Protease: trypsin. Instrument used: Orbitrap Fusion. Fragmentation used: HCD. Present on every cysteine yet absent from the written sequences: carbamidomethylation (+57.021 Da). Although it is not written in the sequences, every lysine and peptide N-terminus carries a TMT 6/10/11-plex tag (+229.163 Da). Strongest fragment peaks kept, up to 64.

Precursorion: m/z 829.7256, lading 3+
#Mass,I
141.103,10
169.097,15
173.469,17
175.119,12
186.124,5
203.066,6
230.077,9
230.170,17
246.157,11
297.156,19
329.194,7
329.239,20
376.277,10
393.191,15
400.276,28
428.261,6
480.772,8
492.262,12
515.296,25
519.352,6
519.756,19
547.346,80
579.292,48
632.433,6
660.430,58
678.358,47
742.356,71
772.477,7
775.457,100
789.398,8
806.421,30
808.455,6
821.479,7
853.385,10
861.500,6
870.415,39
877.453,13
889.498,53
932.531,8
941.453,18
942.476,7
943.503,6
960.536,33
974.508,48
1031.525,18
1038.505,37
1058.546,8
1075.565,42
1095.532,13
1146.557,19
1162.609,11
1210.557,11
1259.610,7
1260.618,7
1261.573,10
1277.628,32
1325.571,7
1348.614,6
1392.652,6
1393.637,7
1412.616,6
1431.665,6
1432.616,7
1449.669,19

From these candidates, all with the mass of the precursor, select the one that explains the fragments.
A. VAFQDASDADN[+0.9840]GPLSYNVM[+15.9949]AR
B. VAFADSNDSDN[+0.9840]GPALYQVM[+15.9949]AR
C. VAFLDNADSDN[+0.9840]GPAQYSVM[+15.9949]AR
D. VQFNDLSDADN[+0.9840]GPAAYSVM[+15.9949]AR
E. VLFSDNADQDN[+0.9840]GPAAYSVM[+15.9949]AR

Candidate C: VAFLDNADSDN[+0.9840]GPAQYSVM[+15.9949]AR. Totals of matched b and y ions: 7 for A, 7 for B, 25 for C, 10 for D and 10 for E.

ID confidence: firm, 99%
What each peak is: 175.119 y1; 246.157 y2; 393.191 y3; 492.262 y4; 579.292 y5; 742.356 y6; 870.415 y7; 941.453 y8; 1038.505 y9; 519.756 y9^2+; 1095.532 y10; 1210.557 y11; 1325.571 y12; 1412.616 y13; 329.239 b1; 400.276 b2; 547.346 b3; 660.430 b4; 775.457 b5; 889.498 b6; 960.536 b7; 1075.565 b8; 1277.628 b10; 1392.652 b11; 1449.669 b12; 329.194 y3-CH4SO; 428.261 y4-CH4SO; 515.296 y5-CH4SO; 678.358 y6-CH4SO; 806.421 y7-CH4SO; 853.385 y7-NH3; 877.453 y8-CH4SO; 974.508 y9-CH4SO; 1031.525 y10-CH4SO; 1146.557 y11-CH4SO; 1348.614 y13-CH4SO; 943.503 b7-NH3; 1058.546 b8-NH3; 1259.610 b10-H2O; 1431.665 b12-H2O; 519.352 a3; 632.433 a4; 861.500 a6; 141.103 PA-CO internal; 169.097 PA internal; 203.066 DS internal; 230.077 DN internal; 297.156 PAQ internal; 230.170 tag ion; 1260.618 b10-H2O 13C